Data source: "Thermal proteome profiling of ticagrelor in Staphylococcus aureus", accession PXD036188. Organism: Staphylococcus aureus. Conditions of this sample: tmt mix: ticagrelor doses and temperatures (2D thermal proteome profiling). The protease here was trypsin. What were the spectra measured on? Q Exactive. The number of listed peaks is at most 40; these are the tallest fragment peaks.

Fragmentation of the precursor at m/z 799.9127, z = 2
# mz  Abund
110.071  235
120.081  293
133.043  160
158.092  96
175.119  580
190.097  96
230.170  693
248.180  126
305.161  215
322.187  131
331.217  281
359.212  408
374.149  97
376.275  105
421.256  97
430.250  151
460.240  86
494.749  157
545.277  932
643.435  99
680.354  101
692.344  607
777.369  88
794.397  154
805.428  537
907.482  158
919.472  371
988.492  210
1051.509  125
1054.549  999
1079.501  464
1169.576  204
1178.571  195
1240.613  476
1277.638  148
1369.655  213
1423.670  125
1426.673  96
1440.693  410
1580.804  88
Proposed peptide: (+229.16)-EADFINC(+57.02)VVFR (0.99)
PTMs: a TMT 6/10/11-plex tag on the N-terminus and carbamidomethylation on C7; Theoretical neutral mass: 1597.8126 Da; Mass error: -1.1 ppm; Share of listed intensity explained: 81%; Residues the ladder does not order: none
Fragment ions: {"1054.55": "y_8", "545.28": "b_3", "230.17": "intact tag", "692.34": "b_4", "175.12": "y_1", "805.43": "b_5", "1240.61": "y_10", "1079.50": "b_7", "359.21": "b_1", "919.47": "b_6", "120.08": "imm(F)", "331.22": "a_1", "305.16": "y_2-NH3", "1169.58": "y_9", "1178.57": "b_8", "133.04": "imm(C(cam))", "907.48": "y_7", "794.40": "y_6", "430.25": "b_2", "1277.64": "b_9", "322.19": "y_2", "1051.51": "a_7", "680.35": "y_5", "421.26": "y_3", "374.15": "int. NC(+57.02)V", "158.09": "y_1-NH3", "777.37": "y_6-NH3"}